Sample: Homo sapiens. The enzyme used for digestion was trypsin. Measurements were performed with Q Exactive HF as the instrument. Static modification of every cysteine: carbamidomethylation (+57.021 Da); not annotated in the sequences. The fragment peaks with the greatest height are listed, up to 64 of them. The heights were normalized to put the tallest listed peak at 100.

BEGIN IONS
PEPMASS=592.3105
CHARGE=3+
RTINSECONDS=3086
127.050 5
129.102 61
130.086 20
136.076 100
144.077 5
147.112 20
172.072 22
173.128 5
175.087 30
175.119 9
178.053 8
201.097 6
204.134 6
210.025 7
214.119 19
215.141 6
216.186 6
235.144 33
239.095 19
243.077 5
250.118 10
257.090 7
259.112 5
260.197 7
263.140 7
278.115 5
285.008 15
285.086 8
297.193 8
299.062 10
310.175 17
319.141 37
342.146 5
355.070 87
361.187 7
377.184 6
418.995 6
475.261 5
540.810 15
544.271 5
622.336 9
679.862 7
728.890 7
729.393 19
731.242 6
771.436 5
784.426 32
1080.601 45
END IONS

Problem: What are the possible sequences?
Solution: NGFVNYPAKPTLYYK
Chance of being right: 0.99

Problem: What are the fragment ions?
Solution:
  136.08 Imm-Y
  129.10 y1-H2O
  1080.60 y9
  319.14 b3
  784.43 y6
  172.07 b2
  130.09 y1-NH3
  147.11 y1
  214.12 int VN
  310.18 y2
  540.81 y9(2+)
  250.12 int NY-CO
  622.34 y10(2+)
  297.19 int PAK
  728.89 y12(2+)
  361.19 int FVN
  144.08 a2
  278.12 int NY

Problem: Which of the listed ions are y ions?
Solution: y1, y2, y6, y9, y10 and y12.

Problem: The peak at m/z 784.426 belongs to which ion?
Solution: It is y6 at m/z 784.426: the last 6 residues (PTLYYK), charge 1+.

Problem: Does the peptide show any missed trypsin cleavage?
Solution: The peptide contains none.

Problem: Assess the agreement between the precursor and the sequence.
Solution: Computed m/z 592.3103, giving +0.4 ppm error.